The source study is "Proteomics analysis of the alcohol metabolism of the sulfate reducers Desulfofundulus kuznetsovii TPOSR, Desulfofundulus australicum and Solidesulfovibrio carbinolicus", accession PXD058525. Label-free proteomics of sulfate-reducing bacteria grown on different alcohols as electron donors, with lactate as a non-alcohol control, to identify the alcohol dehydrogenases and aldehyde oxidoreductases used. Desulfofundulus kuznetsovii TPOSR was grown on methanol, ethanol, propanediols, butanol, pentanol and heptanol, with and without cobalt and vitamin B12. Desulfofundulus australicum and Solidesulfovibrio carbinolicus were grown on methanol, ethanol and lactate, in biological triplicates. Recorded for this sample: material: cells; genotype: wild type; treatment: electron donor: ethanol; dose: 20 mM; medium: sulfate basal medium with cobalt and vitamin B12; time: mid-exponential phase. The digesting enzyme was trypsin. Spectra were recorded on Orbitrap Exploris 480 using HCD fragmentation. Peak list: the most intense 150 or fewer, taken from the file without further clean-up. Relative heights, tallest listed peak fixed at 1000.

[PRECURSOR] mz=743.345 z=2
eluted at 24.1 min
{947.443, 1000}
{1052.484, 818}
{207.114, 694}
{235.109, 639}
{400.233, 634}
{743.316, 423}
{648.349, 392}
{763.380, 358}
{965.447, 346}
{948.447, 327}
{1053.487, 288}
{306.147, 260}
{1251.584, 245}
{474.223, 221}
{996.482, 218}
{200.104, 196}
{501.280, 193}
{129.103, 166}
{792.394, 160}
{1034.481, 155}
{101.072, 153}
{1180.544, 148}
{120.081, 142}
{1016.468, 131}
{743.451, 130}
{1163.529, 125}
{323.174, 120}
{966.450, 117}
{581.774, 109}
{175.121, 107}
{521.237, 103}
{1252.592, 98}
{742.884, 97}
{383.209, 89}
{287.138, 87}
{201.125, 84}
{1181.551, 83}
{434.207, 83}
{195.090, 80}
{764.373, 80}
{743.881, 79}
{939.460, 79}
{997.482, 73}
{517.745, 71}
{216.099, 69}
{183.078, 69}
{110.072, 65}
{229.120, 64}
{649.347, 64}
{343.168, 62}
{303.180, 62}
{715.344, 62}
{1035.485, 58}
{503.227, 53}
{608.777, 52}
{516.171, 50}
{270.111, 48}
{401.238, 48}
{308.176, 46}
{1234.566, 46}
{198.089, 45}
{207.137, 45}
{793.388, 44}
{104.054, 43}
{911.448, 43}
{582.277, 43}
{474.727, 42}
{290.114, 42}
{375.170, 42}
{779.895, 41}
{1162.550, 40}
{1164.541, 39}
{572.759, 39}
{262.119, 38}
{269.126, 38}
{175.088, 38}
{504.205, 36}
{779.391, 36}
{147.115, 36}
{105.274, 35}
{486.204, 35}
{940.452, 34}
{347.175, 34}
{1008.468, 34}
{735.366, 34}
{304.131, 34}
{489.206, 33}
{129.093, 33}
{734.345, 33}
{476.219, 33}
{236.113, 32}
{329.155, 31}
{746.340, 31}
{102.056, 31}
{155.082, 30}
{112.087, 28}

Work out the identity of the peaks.
175.121 = y1, 303.180 = y3, 400.233 = y4, 501.280 = y5, 648.349 = y6, 763.380 = y7, 965.447 = y8, 1052.484 = y9, 1180.544 = y10, 1251.584 = y11, 235.109 = b2, 306.147 = b3, 434.207 = b4, 521.237 = b5, 383.209 = y4-NH3, 947.443 = y8-H2O, 474.223 = y8-H2O++, 1034.481 = y9-H2O, 517.745 = y9-H2O++, 1163.529 = y10-NH3, 581.774 = y10-H2O++, 1234.566 = y11-NH3, 503.227 = b5-H2O, 504.205 = b5-NH3, 207.114 = a2, 734.345 = prec-H2O++, 155.082 = int(PG), 198.089 = int(QS-H2O), 200.104 = int(AQ), 216.099 = int(QS), 262.119 = int(SW(ox)-CO), 269.126 = int(AQS-H2O), 287.138 = int(AQS), 290.114 = int(SW(ox)), 347.175 = int(FAQ), 101.072 = immonium Q, 112.087 = immonium R-NH3, 120.081 = immonium F, 236.113 = b2 isotope, 401.238 = y4 isotope, 474.727 = y8-H2O++ isotope, 582.277 = y10-H2O++ isotope, 649.347 = y6 isotope, 948.447 = y8-H2O isotope, 966.450 = y8 isotope, 1035.485 = y9-H2O isotope, 1053.487 = y9 isotope, 1164.541 = y10-NH3 isotope, 1181.551 = y10 isotope, 1252.592 = y11 isotope

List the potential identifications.
1) SFAQSW(ox)DFTPGAR	0.90